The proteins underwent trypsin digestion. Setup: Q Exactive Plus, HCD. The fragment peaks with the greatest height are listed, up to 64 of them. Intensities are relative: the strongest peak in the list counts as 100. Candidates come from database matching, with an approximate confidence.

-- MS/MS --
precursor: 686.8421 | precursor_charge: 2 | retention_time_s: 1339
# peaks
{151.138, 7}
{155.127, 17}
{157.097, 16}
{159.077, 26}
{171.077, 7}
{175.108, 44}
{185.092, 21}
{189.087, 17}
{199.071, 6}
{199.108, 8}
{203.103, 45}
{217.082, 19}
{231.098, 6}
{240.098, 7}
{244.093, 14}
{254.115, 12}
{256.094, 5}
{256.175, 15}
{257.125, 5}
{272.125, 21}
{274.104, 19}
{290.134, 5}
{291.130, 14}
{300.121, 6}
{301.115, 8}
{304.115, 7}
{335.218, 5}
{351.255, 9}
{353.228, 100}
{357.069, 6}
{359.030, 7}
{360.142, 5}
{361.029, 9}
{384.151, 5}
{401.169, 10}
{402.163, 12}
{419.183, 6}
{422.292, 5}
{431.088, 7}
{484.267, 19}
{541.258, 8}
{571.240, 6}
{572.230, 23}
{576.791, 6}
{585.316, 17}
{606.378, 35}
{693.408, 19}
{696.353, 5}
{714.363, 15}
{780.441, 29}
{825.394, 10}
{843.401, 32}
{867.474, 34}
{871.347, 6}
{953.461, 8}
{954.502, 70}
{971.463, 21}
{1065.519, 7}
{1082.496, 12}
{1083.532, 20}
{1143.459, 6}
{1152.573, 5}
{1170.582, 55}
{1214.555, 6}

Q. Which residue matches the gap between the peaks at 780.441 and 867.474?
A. Here the gap is 87.033, a match for serine (S) with its residue mass of 87.032.

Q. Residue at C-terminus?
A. Lysine, symbol K.

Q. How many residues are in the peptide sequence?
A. 14 residues long.

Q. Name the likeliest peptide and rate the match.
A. TTSESSSSPSASLK(+4)
How sure: 99%
Also possible: -

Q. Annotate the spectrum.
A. y1 (151.138), SA internal (159.077), TS-H2O internal (171.077), a2 (175.108), b2-H2O (185.092), TS internal (189.087), SE-H2O internal (199.071), b2 (203.103), SE internal (217.082), b3-H2O (272.125), b3 (290.134), SES internal (304.115), y3 (351.255), b4-H2O (401.169), b4 (419.183), y4 (422.292), y12-H2O^2+ (576.791), y6 (606.378), y7 (693.408), y8 (780.441), y9 (867.474), y10 (954.502), y12-H2O (1152.573), y12 (1170.582)

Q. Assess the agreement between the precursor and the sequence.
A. Theoretical m/z = 686.8406, thus error = +2.1 ppm.

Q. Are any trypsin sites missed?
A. No, none.

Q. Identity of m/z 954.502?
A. The ion at m/z 954.502 is y10, corresponding to the last 10 residues (SSSSPSASLK), charge 1+.

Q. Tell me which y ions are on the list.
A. y1, y3, y4, y6, y7, y8, y9, y10 and y12.